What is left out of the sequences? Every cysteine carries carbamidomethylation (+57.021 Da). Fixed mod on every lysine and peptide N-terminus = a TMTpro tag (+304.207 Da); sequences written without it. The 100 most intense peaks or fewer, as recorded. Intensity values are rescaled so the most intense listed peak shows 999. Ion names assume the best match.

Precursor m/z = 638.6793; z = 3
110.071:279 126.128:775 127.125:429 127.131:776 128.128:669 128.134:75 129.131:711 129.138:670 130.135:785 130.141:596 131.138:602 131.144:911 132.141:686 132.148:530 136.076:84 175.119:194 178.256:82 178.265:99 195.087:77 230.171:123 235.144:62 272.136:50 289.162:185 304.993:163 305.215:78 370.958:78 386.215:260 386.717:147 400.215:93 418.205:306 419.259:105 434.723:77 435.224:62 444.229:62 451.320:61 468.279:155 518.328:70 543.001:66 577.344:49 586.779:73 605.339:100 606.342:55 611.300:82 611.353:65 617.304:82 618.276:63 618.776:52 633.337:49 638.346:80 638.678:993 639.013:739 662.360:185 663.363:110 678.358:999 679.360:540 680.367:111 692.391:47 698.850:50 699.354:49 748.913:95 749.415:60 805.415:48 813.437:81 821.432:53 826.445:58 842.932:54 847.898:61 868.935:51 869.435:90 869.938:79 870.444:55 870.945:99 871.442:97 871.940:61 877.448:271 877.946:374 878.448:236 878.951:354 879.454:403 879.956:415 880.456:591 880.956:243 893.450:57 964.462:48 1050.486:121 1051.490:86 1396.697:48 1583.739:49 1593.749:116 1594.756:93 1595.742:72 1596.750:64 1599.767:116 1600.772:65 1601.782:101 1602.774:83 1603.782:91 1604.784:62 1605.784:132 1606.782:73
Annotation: y1 (175.119), y2 (289.162), y3 (418.205), y9 (1396.697), y9++ (698.850), b1 (419.259), b2 (518.328), b4 (692.391), b5 (821.432), b8++ (748.913), b9++ (813.437), y2-NH3 (272.136), precursor+++ (638.678), cleaved tag (305.215), reporter (126.128), reporter (127.125), reporter (127.131), reporter (128.128), reporter (128.134), reporter (129.131), reporter (129.138), reporter (130.135), reporter (130.141), reporter (131.138), reporter (131.144), reporter (132.141), reporter (132.148), precursor+++ 13C (639.013), y9++ 13C (699.354), b8++ 13C (749.415)
ID: NVSSEQKDENR
Probability correct: 0.99
Chemical formula: C66[13C]14H134N20[15N]4O29
Monoisotopic mass: 1913.0100 Da
Precursor error: +3.2 ppm
Cleavages seen: 7 of 10
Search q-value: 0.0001
From protein: MAP/microtubule affinity-regulating kinase 3 (Mark3, Q03141)
Position in protein: 641-651
Species: Mus musculus
Order not fixed by the main ion series: Q6-D8

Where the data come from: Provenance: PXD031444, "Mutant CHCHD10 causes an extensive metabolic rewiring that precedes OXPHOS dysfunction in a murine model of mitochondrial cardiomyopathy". Sample organism: Mus musculus. The sample: material: heart. The proteins were cleaved with trypsin. Precursors were fragmented using HCD; instrument: Orbitrap Fusion Lumos.